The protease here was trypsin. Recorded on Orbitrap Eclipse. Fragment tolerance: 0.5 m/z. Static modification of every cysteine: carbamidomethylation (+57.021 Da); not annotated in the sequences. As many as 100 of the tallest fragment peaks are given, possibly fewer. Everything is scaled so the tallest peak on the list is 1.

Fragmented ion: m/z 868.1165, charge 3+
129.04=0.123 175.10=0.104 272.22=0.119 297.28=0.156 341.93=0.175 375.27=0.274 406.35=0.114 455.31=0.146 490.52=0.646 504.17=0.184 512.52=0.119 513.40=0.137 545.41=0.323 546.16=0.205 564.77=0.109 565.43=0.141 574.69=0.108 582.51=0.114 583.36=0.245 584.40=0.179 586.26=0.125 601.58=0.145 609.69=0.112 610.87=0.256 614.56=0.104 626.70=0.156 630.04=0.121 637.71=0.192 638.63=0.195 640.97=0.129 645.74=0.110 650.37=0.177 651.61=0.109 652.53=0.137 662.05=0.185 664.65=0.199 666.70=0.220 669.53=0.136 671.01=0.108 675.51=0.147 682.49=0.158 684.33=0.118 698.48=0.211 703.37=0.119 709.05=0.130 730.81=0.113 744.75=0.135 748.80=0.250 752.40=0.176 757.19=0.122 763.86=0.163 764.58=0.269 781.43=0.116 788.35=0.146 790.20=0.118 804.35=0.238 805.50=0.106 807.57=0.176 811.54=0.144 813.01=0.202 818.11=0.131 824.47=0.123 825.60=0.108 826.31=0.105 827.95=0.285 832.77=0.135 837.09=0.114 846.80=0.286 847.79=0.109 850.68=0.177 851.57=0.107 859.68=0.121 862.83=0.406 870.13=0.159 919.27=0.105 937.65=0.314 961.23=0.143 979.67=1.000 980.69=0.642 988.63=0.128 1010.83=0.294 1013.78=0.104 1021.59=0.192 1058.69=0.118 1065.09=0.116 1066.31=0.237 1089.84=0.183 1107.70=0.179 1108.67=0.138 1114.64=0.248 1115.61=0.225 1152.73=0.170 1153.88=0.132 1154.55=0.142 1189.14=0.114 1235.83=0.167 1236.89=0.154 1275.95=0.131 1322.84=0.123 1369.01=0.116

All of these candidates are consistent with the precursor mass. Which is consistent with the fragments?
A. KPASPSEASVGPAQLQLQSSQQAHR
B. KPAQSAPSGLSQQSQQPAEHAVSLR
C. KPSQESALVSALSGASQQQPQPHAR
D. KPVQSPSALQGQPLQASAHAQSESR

B, which is KPAQSAPSGLSQQSQQPAEHAVSLR. Match counts for b and y ions: 7 for A, 29 for B, 10 for C and 7 for D.

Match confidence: 99%
Annotated peaks:
y1	175.10
b3	297.28
y6++	341.93
y3	375.27
y9++	490.52
y5	545.41
b6	583.36
b13++	640.97
y12++	662.05
y6	682.49
b14++	684.33
y14++	790.20
y7	811.54
b9	824.47
b10	937.65
b19++	961.23
y9	979.67
y9 isotope	980.69
y19++	1010.83
b21++	1065.09
y21++	1089.84
y10	1107.70
y10 isotope	1108.67
b22++	1114.64
b12	1152.73
y23++	1189.14
y11	1235.83
y11 isotope	1236.89
y12	1322.84